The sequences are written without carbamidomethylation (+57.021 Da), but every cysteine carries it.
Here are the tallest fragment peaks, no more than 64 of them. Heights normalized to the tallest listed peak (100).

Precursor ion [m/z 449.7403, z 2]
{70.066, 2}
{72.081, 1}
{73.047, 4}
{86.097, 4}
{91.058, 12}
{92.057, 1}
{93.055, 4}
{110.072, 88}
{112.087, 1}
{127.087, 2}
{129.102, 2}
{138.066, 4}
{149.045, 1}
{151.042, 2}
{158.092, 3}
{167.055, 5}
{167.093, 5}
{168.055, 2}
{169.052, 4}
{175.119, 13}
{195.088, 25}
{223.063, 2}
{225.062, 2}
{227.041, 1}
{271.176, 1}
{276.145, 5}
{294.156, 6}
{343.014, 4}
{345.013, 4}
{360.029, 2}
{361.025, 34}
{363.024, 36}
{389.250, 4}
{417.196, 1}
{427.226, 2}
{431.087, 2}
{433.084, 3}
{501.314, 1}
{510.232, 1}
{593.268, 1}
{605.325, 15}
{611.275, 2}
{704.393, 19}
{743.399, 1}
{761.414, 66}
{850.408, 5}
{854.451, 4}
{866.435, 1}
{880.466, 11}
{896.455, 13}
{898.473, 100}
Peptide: HGVSETLR [near certain, 99%]
Modified residues: none
Monoisotopic mass: 897.4668 Da
Share of listed intensity explained: 68%
Measured neutral mass: 897.466 Da
Marked peaks:
{70.066, 2} = ?
{72.081, 1} = imm(V)
{73.047, 4} = ?
{86.097, 4} = imm(L/I)
{91.058, 12} = ?
{92.057, 1} = ?
{93.055, 4} = ?
{110.072, 88} = imm(H)
{112.087, 1} = imm(R-NH3)
{127.087, 2} = ?
{129.102, 2} = ?
{138.066, 4} = ?
{149.045, 1} = ?
{151.042, 2} = ?
{158.092, 3} = y1-NH3
{167.055, 5} = ?
{167.093, 5} = a2
{168.055, 2} = ?
{169.052, 4} = ?
{175.119, 13} = y1
{195.088, 25} = b2
{223.063, 2} = ?
{225.062, 2} = ?
{227.041, 1} = ?
{271.176, 1} = y2-NH3
{276.145, 5} = b3-H2O
{294.156, 6} = b3
{343.014, 4} = ?
{345.013, 4} = ?
{360.029, 2} = ?
{361.025, 34} = ?
{363.024, 36} = ?
{389.250, 4} = y3
{417.196, 1} = VSET internal
{427.226, 2} = ?
{431.087, 2} = ?
{433.084, 3} = ?
{501.314, 1} = ?
{510.232, 1} = b5
{593.268, 1} = b6-H2O
{605.325, 15} = y5
{611.275, 2} = b6
{704.393, 19} = y6
{743.399, 1} = y7-H2O
{761.414, 66} = y7
{850.408, 5} = ?
{854.451, 4} = ?
{866.435, 1} = ?
{880.466, 11} = ?
{896.455, 13} = ?
{898.473, 100} = parent

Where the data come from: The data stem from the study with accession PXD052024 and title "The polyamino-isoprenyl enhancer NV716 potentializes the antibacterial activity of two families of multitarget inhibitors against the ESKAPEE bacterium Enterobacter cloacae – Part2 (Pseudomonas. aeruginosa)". Sampled organism(s): Pseudomonas aeruginosa BWHPSA046. Sample details: strain: PAO1; material: total cell lysate; extract: streptavidin enrichment of desthiobiotin-clicked proteins. Proteins were proteolysed with trypsin. Measured on Q Exactive Plus. Where isotope peaks gave a fragment's charge, it was converted to its singly charged m/z.